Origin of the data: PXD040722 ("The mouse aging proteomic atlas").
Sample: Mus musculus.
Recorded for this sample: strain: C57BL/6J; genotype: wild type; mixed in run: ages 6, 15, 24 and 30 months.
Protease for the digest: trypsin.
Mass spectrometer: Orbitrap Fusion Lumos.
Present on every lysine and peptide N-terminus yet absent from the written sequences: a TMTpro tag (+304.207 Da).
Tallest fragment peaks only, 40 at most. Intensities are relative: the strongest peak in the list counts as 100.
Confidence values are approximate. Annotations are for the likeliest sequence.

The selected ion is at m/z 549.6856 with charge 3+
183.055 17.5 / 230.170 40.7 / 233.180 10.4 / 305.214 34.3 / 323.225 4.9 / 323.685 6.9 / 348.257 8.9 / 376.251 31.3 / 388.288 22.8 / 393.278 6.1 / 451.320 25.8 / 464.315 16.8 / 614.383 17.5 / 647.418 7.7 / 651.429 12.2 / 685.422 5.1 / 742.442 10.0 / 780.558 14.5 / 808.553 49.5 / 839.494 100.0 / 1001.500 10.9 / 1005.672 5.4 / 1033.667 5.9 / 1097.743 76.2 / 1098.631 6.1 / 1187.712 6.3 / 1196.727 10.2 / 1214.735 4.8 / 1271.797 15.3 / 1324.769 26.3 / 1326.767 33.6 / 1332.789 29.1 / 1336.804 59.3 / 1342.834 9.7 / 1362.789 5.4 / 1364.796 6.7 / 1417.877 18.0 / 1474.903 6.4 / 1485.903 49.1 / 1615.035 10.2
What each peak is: 839.494 (y5), 808.553 (b2), 305.214 (intact tag), 376.251 (b1), 451.320 (y1), 614.383 (y2), 1271.797 (y6), 780.558 (a2), 1196.727 (b6), 742.442 (y4), 348.257 (a1), 1033.667 (b5), 1005.672 (a5), 685.422 (y3)
Peptide call: AKPGAYK, 0.99
PTMs: only the fixed ones
Formula: C58[13C]21H130N12[15N]6O18
Share of listed intensity explained: 40%
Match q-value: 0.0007
From protein: BOS complex subunit NOMO1 (Nomo1, Q6GQT9)
Residues: 449-455